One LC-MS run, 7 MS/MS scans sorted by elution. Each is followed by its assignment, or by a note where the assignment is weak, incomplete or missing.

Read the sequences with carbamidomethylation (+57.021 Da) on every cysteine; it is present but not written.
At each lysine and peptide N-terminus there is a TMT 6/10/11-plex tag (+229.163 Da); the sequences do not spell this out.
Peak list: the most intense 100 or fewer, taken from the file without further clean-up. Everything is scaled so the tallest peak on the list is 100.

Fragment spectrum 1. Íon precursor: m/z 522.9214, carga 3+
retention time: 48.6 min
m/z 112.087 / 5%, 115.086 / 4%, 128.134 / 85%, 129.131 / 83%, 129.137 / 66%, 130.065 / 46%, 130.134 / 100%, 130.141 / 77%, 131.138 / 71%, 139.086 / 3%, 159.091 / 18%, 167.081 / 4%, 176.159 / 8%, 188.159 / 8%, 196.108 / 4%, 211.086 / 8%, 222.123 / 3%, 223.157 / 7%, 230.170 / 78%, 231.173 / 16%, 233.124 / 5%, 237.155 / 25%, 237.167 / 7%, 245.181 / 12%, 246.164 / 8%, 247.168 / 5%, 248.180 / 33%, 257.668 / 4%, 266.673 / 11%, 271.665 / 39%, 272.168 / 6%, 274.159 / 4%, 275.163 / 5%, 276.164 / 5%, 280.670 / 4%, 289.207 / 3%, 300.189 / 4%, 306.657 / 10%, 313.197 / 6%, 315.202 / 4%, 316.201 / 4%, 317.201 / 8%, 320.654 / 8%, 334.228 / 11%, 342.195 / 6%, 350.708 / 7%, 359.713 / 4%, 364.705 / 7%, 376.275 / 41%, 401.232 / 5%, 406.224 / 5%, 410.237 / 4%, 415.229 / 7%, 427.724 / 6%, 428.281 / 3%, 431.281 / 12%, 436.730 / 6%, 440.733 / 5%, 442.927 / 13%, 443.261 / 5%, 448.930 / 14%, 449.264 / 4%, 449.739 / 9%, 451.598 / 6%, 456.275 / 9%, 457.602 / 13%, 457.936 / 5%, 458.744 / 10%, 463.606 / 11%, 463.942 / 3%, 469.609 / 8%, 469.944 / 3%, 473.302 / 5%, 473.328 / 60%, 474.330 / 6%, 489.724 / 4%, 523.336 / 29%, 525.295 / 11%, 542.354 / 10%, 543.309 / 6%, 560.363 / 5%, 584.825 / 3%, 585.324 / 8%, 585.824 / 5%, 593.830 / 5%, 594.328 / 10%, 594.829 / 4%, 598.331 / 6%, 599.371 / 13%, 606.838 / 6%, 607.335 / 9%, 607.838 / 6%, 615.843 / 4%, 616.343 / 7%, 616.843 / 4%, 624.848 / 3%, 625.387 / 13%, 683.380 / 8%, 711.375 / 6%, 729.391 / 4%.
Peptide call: SRS[+79.9663]WTS[+79.9663]PK
Certainty: likely, 80%
Other contenders: SRS[+79.9663]WT[+79.9663]SPK (long shot, 15%)
Fragment assignments under the best match: 112.087: immonium R-NH3; 128.134: tag reporter; 129.131: tag reporter; 129.137: tag reporter; 130.134: tag reporter; 130.141: tag reporter; 131.138: tag reporter; 159.091: immonium W; 230.170: whole tag; 231.173: whole tag isotope; 237.155: b2(2+); 237.167: y2(2+); 271.665: b3-H3PO4(2+); 272.168: b3-H3PO4(2+) isotope; 289.207: a1; 317.201: b1; 320.654: b3(2+); 364.705: b4-H3PO4(2+); 376.275: y1; 415.229: b5-H3PO4(2+); 456.275: b2-NH3; 473.302: b2; 473.328: y2; 474.330: y2 isotope; 542.354: y3-H3PO4

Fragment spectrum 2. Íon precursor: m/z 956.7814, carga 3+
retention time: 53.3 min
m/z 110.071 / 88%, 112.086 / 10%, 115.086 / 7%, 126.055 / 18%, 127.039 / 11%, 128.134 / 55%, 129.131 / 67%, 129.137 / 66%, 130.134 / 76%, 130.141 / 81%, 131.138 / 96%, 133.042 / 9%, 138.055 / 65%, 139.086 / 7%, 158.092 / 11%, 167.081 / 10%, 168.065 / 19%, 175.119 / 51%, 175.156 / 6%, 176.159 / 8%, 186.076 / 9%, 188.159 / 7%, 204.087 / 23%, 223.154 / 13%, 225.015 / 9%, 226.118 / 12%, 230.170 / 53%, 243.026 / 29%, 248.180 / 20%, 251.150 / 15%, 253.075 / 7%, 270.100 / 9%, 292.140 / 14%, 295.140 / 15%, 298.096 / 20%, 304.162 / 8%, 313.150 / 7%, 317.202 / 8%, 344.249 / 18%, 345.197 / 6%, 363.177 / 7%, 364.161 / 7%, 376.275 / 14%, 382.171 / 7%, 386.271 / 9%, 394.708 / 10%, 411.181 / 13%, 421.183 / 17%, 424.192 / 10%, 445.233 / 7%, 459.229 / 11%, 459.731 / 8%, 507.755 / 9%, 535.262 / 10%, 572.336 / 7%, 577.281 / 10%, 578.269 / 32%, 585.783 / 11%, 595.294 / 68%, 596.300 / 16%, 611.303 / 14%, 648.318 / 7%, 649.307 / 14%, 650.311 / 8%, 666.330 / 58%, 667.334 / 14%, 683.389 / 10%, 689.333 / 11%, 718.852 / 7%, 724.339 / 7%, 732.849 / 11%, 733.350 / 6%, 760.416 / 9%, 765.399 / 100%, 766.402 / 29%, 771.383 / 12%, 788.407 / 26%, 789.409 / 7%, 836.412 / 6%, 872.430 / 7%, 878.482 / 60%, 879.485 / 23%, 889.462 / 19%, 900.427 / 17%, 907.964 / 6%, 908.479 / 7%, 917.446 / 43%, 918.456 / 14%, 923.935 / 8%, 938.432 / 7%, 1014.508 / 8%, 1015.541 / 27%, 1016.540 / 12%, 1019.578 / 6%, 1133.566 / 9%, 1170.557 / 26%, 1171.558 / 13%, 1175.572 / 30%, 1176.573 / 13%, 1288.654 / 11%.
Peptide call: RGESEEPS[+79.9663]SPQSLCHLVAPGHER
Certainty: toss-up, 50%
Other contenders: RGESEEPSS[+79.9663]PQSLCHLVAPGHER (toss-up, 45%)
Fragment assignments under the best match: 110.071: immonium H; 112.086: immonium R-NH3; 128.134: tag reporter; 129.131: tag reporter; 129.137: tag reporter; 130.134: tag reporter; 130.141: tag reporter; 131.138: tag reporter; 133.042: immonium C(cam); 158.092: y1-NH3; 175.119: y1; 223.154: HL-CO internal; 226.118: PQ internal; 230.170: whole tag; 251.150: HL internal; 270.100: CH-CO internal; 292.140: PGH internal; 295.140: SPQ-H2O internal; 298.096: CH internal; 304.162: y2; 313.150: SPQ internal; 363.177: APGH internal; 386.271: b1; 394.708: b5(2+); 411.181: LCH internal; 421.183: PGHE internal; 424.192: y3-NH3; 459.229: b6(2+); 459.731: b6(2+) isotope; 507.755: b7(2+); 572.336: b3; 577.281: y5-H2O; 578.269: y5-NH3; 585.783: b9-H3PO4(2+); 595.294: y5; 596.300: y5 isotope; 648.318: y6-H2O; 649.307: y6-NH3; 650.311: y6-NH3 isotope; 666.330: y6; 667.334: y6 isotope; 760.416: a5; 765.399: y7; 766.402: y7 isotope; 771.383: b5-NH3; 788.407: b5; 789.409: b5 isotope; 878.482: y8; 879.485: y8 isotope; 889.462: a6; 900.427: b6-NH3; 917.446: b6; 918.456: b6 isotope; 1014.508: b7; 1015.541: y9; 1016.540: y9 isotope; 1170.557: b9-H3PO4; 1171.558: b9-H3PO4 isotope; 1175.572: y10; 1176.573: y10 isotope; 1288.654: y11

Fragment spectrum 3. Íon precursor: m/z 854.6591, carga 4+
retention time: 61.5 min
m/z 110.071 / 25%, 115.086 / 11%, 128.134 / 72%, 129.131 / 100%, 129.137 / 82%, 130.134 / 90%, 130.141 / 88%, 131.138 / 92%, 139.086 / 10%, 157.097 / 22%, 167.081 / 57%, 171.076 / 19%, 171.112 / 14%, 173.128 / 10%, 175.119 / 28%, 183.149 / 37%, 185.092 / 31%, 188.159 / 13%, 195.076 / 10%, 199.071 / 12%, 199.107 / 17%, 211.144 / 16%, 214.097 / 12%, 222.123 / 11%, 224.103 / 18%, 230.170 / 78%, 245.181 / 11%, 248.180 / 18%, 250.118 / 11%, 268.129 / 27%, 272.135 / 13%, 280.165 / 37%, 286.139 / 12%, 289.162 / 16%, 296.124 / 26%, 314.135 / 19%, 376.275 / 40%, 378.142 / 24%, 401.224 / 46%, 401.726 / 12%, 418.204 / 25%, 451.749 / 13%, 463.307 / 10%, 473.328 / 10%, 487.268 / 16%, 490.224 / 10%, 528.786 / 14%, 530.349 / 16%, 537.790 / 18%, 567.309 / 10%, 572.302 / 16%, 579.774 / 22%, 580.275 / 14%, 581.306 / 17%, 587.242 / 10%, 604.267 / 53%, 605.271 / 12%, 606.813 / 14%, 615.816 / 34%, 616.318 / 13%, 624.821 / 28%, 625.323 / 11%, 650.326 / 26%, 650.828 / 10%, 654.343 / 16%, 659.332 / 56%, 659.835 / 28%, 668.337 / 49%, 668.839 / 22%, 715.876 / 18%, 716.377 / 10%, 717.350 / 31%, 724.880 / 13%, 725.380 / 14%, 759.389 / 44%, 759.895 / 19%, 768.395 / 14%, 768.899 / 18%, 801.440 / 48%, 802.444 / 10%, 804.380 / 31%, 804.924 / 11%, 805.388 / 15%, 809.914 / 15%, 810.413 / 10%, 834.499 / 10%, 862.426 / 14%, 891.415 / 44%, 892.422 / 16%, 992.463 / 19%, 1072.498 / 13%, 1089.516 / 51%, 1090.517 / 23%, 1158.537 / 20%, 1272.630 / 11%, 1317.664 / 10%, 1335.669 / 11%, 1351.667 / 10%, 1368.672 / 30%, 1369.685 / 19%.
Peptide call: RNSVDTATSSSLSTPSEPLS[+79.9663]PTSSLGEERN
Certainty: near certain, 99%
Precursor error: +2.4 ppm
Matched intensity: 81%
Cleavages seen: 17 of 29
Fragment assignments: 128.134: tag reporter; 129.131: tag reporter; 129.137: tag reporter; 130.134: tag reporter; 130.141: tag reporter; 131.138: tag reporter; 157.097: PS-CO internal; 167.081: PS-H2O internal; 171.112: LG internal; 183.149: PL-CO internal; 185.092: PS internal; 199.107: TP internal; 211.144: PL internal; 230.170: whole tag; 268.129: STP-H2O internal; 272.135: y2-NH3; 286.139: STP internal; 289.162: y2; 296.124: PSE-H2O internal; 314.135: PSE internal; 378.142: PLS[+79.9663] internal; 401.224: b5(2+); 401.726: b5(2+) isotope; 418.204: y3; 451.749: b6(2+); 487.268: b7(2+); 528.786: b8-H2O(2+); 537.790: b8(2+); 572.302: b9-H2O(2+); 579.774: y11-H3PO4(2+); 580.275: y11-H3PO4(2+) isotope; 581.306: b9(2+); 587.242: y5-NH3; 604.267: y5; 605.271: y5 isotope; 615.816: b10-H2O(2+); 616.318: b10-H2O(2+) isotope; 624.821: b10(2+); 625.323: b10(2+) isotope; 659.332: b11-H2O(2+); 659.835: b11-H2O(2+) isotope; 668.337: b11(2+); 668.839: b11(2+) isotope; 715.876: b12-H2O(2+); 716.377: b12-H2O(2+) isotope; 717.350: y6; 724.880: b12(2+); 725.380: b12(2+) isotope; 759.389: b13-H2O(2+); 759.895: b13-H2O(2+) isotope; 768.395: b13(2+); 768.899: b13(2+) isotope; 801.440: b5; 802.444: b5 isotope; 804.380: y7; 805.388: y7 isotope; 809.914: b14-H2O(2+); 810.413: b14-H2O(2+) isotope; 891.415: y8; 892.422: y8 isotope; 992.463: y9; 1072.498: y10-NH3; 1089.516: y10; 1090.517: y10 isotope; 1158.537: y11-H3PO4; 1317.664: b11-H2O; 1335.669: b11; 1368.672: y13-H3PO4; 1369.685: y13-H3PO4 isotope

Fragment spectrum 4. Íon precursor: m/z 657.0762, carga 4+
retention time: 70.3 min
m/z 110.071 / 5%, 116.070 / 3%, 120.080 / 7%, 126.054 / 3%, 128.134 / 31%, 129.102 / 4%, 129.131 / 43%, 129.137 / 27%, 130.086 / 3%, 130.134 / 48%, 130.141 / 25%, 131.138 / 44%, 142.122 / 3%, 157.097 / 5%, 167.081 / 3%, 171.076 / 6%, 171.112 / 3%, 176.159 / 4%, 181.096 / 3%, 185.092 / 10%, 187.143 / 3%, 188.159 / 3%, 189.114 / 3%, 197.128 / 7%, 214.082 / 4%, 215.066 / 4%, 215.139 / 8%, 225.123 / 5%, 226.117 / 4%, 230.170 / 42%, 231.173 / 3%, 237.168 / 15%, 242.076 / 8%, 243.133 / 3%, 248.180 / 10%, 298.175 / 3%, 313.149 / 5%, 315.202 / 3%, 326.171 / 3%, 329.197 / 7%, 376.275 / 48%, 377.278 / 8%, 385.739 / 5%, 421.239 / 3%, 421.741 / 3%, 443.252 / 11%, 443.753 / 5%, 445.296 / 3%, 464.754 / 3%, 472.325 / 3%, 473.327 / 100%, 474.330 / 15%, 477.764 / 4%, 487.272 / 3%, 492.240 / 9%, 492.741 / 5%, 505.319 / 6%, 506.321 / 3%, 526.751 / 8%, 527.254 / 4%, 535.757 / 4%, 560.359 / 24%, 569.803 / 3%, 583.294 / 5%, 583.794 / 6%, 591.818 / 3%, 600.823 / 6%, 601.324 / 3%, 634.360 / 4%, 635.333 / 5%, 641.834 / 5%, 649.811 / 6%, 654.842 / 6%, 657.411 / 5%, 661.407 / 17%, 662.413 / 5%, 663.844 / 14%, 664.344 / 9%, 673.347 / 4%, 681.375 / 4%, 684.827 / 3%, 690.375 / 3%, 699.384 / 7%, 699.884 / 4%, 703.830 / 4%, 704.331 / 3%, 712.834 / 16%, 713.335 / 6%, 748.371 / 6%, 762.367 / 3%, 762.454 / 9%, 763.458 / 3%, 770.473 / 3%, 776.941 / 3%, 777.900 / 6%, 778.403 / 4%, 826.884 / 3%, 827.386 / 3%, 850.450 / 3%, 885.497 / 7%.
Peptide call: TRTS[+79.9663]IDSIDS[+79.9663]GVELTTSPK
Certainty: long shot, 35%
Other contenders: T[+79.9663]RTSIDSIDS[+79.9663]GVELTTSPK (long shot, 30%); TRT[+79.9663]SIDSIDS[+79.9663]GVELTTSPK (long shot, 30%)
Fragment assignments under the best match: 128.134: tag reporter; 129.102: GV-CO internal; 129.131: tag reporter; 129.137: tag reporter; 130.134: tag reporter; 130.141: tag reporter; 131.138: tag reporter; 157.097: GV internal; 167.081: SP-H2O internal; 185.092: SP internal; 187.143: LT-CO internal; 197.128: LT-H2O internal; 215.139: LT internal; 225.123: EL-H2O internal; 230.170: whole tag; 231.173: whole tag isotope; 237.168: y2(2+); 243.133: EL internal; 329.197: b4-H3PO4(2+); 376.275: y1; 377.278: y1 isotope; 385.739: b5-H3PO4(2+); 443.252: b6-H3PO4(2+); 443.753: b6-H3PO4(2+) isotope; 473.327: y2; 474.330: y2 isotope; 492.240: b6(2+); 492.741: b6(2+) isotope; 526.751: b7-H2O(2+); 527.254: b7-H2O(2+) isotope; 535.757: b7(2+); 560.359: y3; 583.294: b8-H2O(2+); 583.794: b8-H2O(2+) isotope; 600.823: b9-H3PO4(2+); 601.324: b9-H3PO4(2+) isotope; 649.811: b9(2+); 661.407: y4; 662.413: y4 isotope; 712.834: b11-H3PO4(2+); 713.335: b11-H3PO4(2+) isotope; 762.367: b12-H3PO4(2+); 762.454: y5; 763.458: y5 isotope; 770.473: b5-H3PO4; 826.884: b13-H3PO4(2+); 827.386: b13-H3PO4(2+) isotope; 885.497: b6-H3PO4

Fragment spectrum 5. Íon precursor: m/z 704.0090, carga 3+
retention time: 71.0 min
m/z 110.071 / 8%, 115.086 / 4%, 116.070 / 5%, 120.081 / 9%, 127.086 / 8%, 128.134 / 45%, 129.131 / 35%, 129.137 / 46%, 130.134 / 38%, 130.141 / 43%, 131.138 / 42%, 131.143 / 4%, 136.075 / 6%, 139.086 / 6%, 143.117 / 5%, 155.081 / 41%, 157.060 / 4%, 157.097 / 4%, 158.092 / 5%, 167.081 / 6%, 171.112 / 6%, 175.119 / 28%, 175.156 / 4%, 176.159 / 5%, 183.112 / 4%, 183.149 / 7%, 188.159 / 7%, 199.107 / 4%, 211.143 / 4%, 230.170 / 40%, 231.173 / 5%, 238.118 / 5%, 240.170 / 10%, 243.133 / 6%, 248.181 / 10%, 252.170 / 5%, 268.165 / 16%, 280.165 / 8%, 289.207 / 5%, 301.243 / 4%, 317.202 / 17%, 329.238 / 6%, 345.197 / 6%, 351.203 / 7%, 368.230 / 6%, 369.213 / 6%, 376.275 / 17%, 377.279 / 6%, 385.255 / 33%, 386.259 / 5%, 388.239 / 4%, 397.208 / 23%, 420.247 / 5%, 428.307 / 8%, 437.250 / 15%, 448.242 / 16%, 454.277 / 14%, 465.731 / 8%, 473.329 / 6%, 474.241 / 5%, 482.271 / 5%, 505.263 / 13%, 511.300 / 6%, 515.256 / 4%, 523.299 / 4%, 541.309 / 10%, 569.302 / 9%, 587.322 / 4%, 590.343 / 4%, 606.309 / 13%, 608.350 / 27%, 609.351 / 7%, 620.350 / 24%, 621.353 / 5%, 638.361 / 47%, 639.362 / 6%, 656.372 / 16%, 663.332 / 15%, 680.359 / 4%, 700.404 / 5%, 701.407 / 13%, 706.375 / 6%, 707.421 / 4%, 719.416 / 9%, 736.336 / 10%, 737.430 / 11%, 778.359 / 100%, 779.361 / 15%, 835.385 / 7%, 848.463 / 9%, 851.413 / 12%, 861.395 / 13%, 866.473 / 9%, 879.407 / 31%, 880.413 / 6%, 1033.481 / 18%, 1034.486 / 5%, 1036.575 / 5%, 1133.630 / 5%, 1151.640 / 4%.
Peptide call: SMGTGDTPGLEVPSS[+79.9663]PLR
Certainty: very likely, 95%
Precursor error: +1.7 ppm
Matched intensity: 71%
Cleavages seen: 11 of 17
Fragment assignments: 127.086: PG-CO internal; 128.134: tag reporter; 129.131: tag reporter; 129.137: tag reporter; 130.134: tag reporter; 130.141: tag reporter; 131.138: tag reporter; 131.143: tag reporter; 143.117: GL-CO internal; 155.081: PG internal; 158.092: y1-NH3; 171.112: GL internal; 175.119: y1; 183.149: PL-CO internal; 199.107: TP internal; 211.143: PL internal; 230.170: whole tag; 231.173: whole tag isotope; 243.133: LE internal; 268.165: PGL internal; 289.207: a1; 317.202: b1; 368.230: y3-NH3; 369.213: TPGL internal; 385.255: y3; 386.259: y3 isotope; 397.208: PGLE internal; 420.247: a2; 448.242: b2; 454.277: y4-H3PO4; 505.263: b3; 541.309: y5-H3PO4; 606.309: b4; 638.361: y6-H3PO4; 639.362: y6-H3PO4 isotope; 663.332: b5; 736.336: y6; 737.430: y7-H3PO4; 778.359: b6; 779.361: b6 isotope; 851.413: a7; 861.395: b7-H2O; 866.473: y8-H3PO4; 879.407: b7; 880.413: b7 isotope; 1033.481: b9; 1034.486: b9 isotope; 1036.575: y10-H3PO4; 1133.630: y11-H3PO4

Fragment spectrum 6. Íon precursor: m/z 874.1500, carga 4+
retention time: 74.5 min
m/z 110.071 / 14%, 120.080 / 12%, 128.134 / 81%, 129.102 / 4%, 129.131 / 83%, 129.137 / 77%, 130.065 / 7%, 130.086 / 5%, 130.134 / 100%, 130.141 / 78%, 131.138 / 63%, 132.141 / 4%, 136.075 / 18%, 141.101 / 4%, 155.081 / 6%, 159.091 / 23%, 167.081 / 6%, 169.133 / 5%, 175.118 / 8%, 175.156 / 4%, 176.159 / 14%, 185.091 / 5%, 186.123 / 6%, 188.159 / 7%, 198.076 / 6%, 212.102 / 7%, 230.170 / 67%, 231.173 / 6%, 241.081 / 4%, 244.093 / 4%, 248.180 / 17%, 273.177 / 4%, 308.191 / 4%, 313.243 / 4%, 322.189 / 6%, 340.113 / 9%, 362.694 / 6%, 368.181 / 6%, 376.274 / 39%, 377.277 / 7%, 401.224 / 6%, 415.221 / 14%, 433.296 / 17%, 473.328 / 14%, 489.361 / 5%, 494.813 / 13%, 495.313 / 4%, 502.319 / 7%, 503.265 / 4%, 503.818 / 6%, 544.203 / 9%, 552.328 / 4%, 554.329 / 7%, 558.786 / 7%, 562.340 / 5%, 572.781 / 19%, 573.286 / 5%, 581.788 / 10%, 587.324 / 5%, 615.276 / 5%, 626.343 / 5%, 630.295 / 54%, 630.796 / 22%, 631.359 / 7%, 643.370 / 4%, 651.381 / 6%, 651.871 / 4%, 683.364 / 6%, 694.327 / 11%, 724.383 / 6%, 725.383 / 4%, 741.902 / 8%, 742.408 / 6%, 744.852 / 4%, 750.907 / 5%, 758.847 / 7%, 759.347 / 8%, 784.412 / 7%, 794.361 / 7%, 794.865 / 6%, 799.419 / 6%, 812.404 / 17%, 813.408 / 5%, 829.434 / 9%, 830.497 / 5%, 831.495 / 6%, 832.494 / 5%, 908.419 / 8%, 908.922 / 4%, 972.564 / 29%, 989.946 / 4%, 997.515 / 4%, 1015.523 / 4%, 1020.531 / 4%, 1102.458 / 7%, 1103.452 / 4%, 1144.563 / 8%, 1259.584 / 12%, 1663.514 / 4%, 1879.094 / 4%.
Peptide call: GRAEGEWEDQEALDYFS[+79.9663]DKES[+79.9663]GK
Certainty: very likely, 85%
Other contenders: GRAEGEWEDQEALDY[+79.9663]FSDKES[+79.9663]GK (long shot, 15%)
Precursor error: -0.7 ppm
Matched intensity: 72%
Cleavages seen: 11 of 22
Fragment assignments under the best match: 120.080: immonium F; 128.134: tag reporter; 129.131: tag reporter; 129.137: tag reporter; 130.134: tag reporter; 130.141: tag reporter; 131.138: tag reporter; 132.141: tag reporter isotope; 136.075: immonium Y; 159.091: immonium W; 230.170: whole tag; 231.173: whole tag isotope; 244.093: DQ internal; 322.189: b4(2+); 376.274: y1; 377.277: y1 isotope; 415.221: b6(2+); 433.296: y2; 494.813: y5-H3PO4(2+); 495.313: y5-H3PO4(2+) isotope; 502.319: y3-H3PO4; 552.328: y6-H3PO4(2+); 572.781: b8(2+); 573.286: b8(2+) isotope; 626.343: b4-NH3; 630.295: b9(2+); 630.796: b9(2+) isotope; 631.359: y4-H3PO4; 643.370: b4; 683.364: b5-NH3; 694.327: b10(2+); 758.847: b11(2+); 759.347: b11(2+) isotope; 794.361: b12(2+); 794.865: b12(2+) isotope; 812.404: b6-NH3; 813.408: b6-NH3 isotope; 829.434: b6; 908.419: b14(2+); 908.922: b14(2+) isotope; 989.946: b15(2+); 1144.563: b8; 1259.584: b9

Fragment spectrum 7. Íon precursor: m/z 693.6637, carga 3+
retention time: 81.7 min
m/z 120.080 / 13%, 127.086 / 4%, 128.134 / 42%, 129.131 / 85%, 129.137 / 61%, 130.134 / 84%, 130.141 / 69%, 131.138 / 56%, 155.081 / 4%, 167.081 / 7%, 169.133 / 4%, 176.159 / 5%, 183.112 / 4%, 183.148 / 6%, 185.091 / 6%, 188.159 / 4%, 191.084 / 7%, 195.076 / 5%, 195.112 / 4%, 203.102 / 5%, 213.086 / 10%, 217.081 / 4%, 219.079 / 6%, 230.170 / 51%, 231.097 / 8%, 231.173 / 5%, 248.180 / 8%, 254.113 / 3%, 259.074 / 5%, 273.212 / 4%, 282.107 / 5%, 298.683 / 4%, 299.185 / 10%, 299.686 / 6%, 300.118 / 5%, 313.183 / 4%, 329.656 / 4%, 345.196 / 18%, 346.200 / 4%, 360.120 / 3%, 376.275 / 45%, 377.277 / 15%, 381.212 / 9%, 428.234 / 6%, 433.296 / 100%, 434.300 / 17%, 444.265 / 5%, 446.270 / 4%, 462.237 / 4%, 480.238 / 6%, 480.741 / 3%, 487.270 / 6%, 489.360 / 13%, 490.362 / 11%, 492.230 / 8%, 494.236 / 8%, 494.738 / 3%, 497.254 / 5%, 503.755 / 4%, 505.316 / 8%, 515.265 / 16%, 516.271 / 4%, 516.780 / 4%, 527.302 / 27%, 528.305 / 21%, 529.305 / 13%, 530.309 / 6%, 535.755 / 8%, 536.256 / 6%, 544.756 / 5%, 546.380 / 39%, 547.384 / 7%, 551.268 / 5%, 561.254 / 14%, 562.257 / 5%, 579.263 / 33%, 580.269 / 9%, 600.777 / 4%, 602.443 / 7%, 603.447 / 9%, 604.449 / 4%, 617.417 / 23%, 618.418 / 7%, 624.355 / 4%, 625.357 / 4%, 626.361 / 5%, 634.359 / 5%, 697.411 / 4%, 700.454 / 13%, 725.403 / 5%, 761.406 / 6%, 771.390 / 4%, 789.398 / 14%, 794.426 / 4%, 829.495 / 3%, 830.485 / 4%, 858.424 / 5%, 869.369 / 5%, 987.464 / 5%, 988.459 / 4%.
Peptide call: DM[+15.9949]S[+79.9663]PLSETEM[+15.9949]ALGK
Certainty: toss-up, 50%
Other contenders: DM[+15.9949]SPLS[+79.9663]ETEM[+15.9949]ALGK (toss-up, 45%)
Fragment assignments under the best match: 128.134: tag reporter; 129.131: tag reporter; 129.137: tag reporter; 130.134: tag reporter; 130.141: tag reporter; 131.138: tag reporter; 230.170: whole tag; 231.173: whole tag isotope; 345.196: b1; 346.200: b1 isotope; 376.275: y1; 377.277: y1 isotope; 428.234: b2-CH4SO; 433.296: y2; 434.300: y2 isotope; 492.230: b2; 546.380: y3; 547.384: y3 isotope; 561.254: b3-H3PO4; 562.257: b3-H3PO4 isotope; 617.417: y4; 618.418: y4 isotope; 700.454: y5-CH4SO; 771.390: b5-H3PO4; 829.495: y6-CH4SO; 858.424: b6-H3PO4; 869.369: b5; 987.464: b7-H3PO4; 988.459: b7-H3PO4 isotope

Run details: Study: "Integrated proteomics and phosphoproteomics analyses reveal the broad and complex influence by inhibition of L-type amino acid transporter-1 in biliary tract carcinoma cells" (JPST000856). Source organism: Homo sapiens. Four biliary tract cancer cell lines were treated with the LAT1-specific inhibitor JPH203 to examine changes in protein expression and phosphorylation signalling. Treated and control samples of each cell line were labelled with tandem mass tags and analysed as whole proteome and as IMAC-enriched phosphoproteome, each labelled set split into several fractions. Sample conditions: strain: KKU-100; material: biliary tract cancer cells; extract: IMAC phosphopeptide enrichment. Digestion protease: trypsin. The measurements were made on Q Exactive.